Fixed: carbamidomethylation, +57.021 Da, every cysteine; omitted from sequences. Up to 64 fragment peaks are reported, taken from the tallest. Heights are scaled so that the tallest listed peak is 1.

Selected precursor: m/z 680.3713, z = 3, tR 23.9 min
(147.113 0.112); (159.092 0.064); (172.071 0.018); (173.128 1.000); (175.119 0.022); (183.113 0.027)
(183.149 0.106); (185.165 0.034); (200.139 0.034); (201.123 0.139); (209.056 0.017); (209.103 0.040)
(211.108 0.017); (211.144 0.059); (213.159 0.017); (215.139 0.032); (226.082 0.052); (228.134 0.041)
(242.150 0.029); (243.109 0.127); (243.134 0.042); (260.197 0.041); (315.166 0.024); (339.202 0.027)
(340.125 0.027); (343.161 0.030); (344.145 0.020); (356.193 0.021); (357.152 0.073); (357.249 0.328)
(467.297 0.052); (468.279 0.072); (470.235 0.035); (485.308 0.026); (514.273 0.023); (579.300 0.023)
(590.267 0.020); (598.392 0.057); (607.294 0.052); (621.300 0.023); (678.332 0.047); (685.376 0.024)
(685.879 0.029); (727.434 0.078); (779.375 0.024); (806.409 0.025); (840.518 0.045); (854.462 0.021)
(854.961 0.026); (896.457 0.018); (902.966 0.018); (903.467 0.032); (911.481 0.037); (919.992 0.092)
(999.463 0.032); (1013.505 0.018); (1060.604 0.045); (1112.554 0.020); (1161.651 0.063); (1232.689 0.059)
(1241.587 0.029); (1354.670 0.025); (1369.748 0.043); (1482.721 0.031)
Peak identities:
147.113	y1 +K
260.197	y2 +I
357.249	y3 +P
485.308	y4 +Q
598.392	y5 +I
727.434	y6 +E
840.518	y7 +L
1060.604	y9 +GY
1161.651	y10 +T
1232.689	y11 +A
1369.748	y12 +H
685.376	y12++
919.992	y16++
201.123	b2 +SI
315.166	b3 +N
467.297	y4-H2O
468.279	y4-NH3
854.462	y15-NH3++
911.481	y16-NH3++
183.113	b2-H2O
173.128	a2
183.149	internal PI-CO
200.139	internal IN-CO
209.103	internal HA
211.144	internal PI
215.139	internal LE-CO
228.134	internal IN
242.150	internal IQ
243.109	internal NQ
243.134	internal LE
339.202	internal IQP
356.193	internal INQ
357.152	internal NQN
470.235	internal INQN
685.879	y12++ M+1
854.961	y15-NH3++ M+1
Best match: SINQNLHATGYLEIQPIK (prob. 99%)
PTMs: none
Calculated mass: 2038.0847 Da
Error: +3.6 ppm
Backbone bonds with an ion: 13 of 17
Measured neutral mass: 2038.092 Da
Order not fixed by the main ion series: S1-I2, Q4-L6, G10-Y11

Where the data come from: Proteins were subjected to digestion with trypsin. Instrument: Q Exactive, HCD.